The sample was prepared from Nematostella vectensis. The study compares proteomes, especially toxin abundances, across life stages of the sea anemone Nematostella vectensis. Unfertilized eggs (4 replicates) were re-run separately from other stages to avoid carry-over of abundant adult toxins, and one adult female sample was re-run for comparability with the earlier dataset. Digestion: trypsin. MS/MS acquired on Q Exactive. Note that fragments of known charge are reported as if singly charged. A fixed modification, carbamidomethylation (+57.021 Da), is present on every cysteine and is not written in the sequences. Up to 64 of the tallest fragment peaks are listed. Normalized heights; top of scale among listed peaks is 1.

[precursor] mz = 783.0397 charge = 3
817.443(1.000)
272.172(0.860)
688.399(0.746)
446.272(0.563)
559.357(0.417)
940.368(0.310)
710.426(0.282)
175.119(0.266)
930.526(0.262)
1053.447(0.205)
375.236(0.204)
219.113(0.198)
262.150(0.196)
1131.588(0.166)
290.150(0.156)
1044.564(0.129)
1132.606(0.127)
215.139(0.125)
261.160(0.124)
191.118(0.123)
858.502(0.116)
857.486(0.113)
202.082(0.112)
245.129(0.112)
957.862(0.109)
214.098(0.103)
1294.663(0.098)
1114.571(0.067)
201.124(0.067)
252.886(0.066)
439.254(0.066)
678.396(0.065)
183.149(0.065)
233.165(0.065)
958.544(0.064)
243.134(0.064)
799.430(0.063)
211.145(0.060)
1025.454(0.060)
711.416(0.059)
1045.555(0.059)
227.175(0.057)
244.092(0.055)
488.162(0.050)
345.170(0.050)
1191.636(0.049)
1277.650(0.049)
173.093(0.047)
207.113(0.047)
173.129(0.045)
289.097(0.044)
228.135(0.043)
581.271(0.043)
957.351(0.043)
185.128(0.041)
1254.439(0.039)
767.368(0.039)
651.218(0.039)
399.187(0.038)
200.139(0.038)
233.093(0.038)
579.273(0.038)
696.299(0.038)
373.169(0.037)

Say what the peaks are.
| m/z | ion |
|---|---|
| 175.119 | y1 |
| 262.150 | y2 |
| 375.236 | y3 |
| 446.272 | y4 |
| 559.357 | y5 |
| 688.399 | y6 |
| 817.443 | y7 |
| 930.526 | y8 |
| 1044.564 | y9 |
| 1294.663 | y11 |
| 219.113 | b2 |
| 290.150 | b3 |
| 581.271 | b5 |
| 696.299 | b6 |
| 940.368 | b8 |
| 1053.447 | b9 |
| 799.430 | y7-H2O |
| 1114.571 | y10-NH3 |
| 191.118 | a2 |
| 1025.454 | a9 |
| 173.129 | int. LS-CO |
| 185.128 | int. IA |
| 200.139 | int. NL-CO |
| 201.124 | int. LS |
| 202.082 | int. SN |
| 215.139 | int. LE-CO |
| 228.135 | int. NL |
| 243.134 | int. LE |
| 244.092 | int. QD |
| 488.162 | int. QDED |

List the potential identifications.
FAAYQDEDIYSNLEEIALSR 99%